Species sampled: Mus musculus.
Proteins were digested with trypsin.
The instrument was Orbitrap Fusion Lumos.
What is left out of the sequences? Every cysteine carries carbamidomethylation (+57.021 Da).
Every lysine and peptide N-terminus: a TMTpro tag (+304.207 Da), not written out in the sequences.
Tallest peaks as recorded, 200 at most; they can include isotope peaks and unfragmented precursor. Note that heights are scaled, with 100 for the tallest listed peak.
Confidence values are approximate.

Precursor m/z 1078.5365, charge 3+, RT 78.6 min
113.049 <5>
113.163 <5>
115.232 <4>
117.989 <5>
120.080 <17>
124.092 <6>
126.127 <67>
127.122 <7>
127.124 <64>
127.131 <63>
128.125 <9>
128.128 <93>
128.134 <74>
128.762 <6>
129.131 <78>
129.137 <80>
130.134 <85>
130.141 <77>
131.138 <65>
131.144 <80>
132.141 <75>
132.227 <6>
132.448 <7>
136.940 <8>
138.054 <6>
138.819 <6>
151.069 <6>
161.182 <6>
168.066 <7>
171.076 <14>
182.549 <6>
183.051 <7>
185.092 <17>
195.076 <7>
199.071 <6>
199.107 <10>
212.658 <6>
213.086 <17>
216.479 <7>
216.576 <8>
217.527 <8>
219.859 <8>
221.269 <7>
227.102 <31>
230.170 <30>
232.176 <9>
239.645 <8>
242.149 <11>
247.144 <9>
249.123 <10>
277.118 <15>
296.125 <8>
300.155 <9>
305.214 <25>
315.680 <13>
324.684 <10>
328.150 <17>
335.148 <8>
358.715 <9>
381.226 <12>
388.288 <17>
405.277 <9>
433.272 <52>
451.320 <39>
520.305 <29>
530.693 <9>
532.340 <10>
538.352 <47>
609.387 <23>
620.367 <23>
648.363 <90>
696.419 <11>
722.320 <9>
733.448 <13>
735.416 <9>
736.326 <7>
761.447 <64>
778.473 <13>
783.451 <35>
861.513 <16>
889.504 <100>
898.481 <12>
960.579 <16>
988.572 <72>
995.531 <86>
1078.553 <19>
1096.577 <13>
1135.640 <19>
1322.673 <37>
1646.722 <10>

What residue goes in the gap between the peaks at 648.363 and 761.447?
The spacing of 113.084 matches leucine or isoleucine (L/I), whose residue mass is 113.084.

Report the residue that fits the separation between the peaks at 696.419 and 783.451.
Here the gap is 87.032, a match for serine (S) with its residue mass of 87.032.

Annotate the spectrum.
451.320 (y1 +K), 538.352 (y2 +S), 609.387 (y3 +A), 696.419 (y4 +S), 783.451 (y5 +S), 898.481 (y6 +D), 995.531 (y7 +P), 1096.577 (y8 +T), 1322.673 (y10 +PE), 433.272 (b1 +Q), 520.305 (b2 +S), 648.363 (b3 +Q), 761.447 (b4 +I), 889.504 (b5 +Q), 988.572 (b6 +V), 1135.640 (b7 +F), 405.277 (a1), 620.367 (a3), 733.448 (a4), 861.513 (a5), 960.579 (a6), 185.092 (SP internal), 199.107 (TP internal), 213.086 (PD internal), 227.102 (PE internal), 242.149 (QI internal), 247.144 (VF internal), 249.123 (FE-CO internal), 277.118 (FE internal), 328.150 (PET internal), 120.080 (F immonium), 305.214 (whole tag), 126.127 (reporter), 127.122 (reporter), 127.124 (reporter), 127.131 (reporter), 128.125 (reporter), 128.128 (reporter), 128.134 (reporter), 129.131 (reporter), 129.137 (reporter), 130.134 (reporter), 130.141 (reporter), 131.138 (reporter), 131.144 (reporter), 132.141 (reporter)

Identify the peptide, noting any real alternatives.
  QSQIQVFEDGADTTSPETPDSSASK (0.99)

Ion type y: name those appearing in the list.
y1, y2, y3, y4, y5, y6, y7, y8 and y10.